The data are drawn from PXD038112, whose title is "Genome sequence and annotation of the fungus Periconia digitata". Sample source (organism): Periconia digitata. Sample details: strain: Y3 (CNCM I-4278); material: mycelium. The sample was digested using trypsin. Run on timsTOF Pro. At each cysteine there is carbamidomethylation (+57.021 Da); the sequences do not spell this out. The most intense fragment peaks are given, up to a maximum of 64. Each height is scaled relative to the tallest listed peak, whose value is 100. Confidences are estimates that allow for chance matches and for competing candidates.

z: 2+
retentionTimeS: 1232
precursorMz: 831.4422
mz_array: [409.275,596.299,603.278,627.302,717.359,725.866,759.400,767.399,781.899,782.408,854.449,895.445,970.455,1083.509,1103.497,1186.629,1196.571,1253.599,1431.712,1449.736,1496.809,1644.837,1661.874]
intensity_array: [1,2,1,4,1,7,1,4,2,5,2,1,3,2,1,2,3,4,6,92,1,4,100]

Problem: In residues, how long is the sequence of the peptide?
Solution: 16 residues long.

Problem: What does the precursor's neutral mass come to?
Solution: The calculation (m/z − 1.00728) × 2 returns 1660.870 Da.

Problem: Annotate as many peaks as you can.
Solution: 409.28 [b4], 596.30 [y5-17], 627.30 [y12^2+], 767.40 [y7], 781.90 [y15^2+], 854.45 [y8], 1083.51 [y10], 1186.63 [b12], 1196.57 [y11], 1253.60 [y12], 1431.71 [y14-18], 1449.74 [y14], 1661.87 [prec]

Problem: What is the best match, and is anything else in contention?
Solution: VLPVGLNDSPGHETVK (almost certain, 99%)

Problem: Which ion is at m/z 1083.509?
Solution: Ion: y10. m/z: 1083.509. Corresponds to the last 10 residues (NDSPGHETVK), charge 1+.

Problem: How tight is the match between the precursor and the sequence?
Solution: The mass error is -5.2 ppm, as the calculated m/z is 831.4465.

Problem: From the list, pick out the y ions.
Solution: y7, y8, y10, y11, y12, y14 and y15.

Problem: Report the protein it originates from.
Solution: Casein kinase II subunit beta (PDIGIT_LOCUS895, A0A9W4U3V5), residues 153 to 168.